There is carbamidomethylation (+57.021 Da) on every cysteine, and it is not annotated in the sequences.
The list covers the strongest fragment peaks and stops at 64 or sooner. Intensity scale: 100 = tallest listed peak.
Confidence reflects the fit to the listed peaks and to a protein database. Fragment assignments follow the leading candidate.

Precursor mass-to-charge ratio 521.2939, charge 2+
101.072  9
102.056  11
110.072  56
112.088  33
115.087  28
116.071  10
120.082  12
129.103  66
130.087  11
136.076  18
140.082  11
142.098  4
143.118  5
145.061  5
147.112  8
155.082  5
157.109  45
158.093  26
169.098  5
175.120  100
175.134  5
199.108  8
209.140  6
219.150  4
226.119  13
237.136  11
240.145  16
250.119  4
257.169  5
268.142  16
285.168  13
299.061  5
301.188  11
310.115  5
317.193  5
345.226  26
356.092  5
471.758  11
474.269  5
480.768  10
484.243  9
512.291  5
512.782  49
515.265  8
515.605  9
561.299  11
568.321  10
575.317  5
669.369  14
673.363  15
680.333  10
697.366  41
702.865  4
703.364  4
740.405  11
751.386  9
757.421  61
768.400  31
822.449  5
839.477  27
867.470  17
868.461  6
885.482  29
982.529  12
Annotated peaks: 175.12 = y_1 | 345.23 = y_3 | 474.27 = y_4 | 561.30 = y_5 | 757.42 = y_7 | 885.48 = y_8 | 285.17 = b_2 | 568.32 = b_5 | 697.37 = b_6 | 768.40 = b_7 | 867.47 = b_8 | 157.11 = y_1-H2O | 158.09 = y_1-NH3 | 868.46 = y_8-NH3 | 268.14 = b_2-NH3 | 680.33 = b_6-NH3 | 257.17 = a_2 | 669.37 = a_6 | 740.41 = a_7 | 839.48 = a_8 | 512.29 = precursor-H2O++ | 512.78 = precursor-NH3++ | 226.12 = internal QP | 484.24 = internal PVSEA | 101.07 = imm(Q) | 102.06 = imm(E) | 112.09 = imm(R-NH3)
Likeliest peptide: RQPVSEAVR
Assignment confidence: confident
Molecular formula: C43H76N16O14
Monoisotopic mass: 1040.5727 Da
Source protein: Triacylglycerol lipase (NCU02148, Q7SER8)
Protein positions: 68-76
Residues the ladder does not order: P3-V4

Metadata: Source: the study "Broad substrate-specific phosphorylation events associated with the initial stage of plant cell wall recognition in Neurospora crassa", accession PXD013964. The origin of the sample is Neurospora crassa. Conditions of this sample: strain: FGSC 2489; genotype: wild type; medium: Vogel's salts, pre-grown on 2% sucrose; treatment: D-xylose; dose: 2 mM; time: 2 minute. Protease: trypsin. Data were collected on Q Exactive.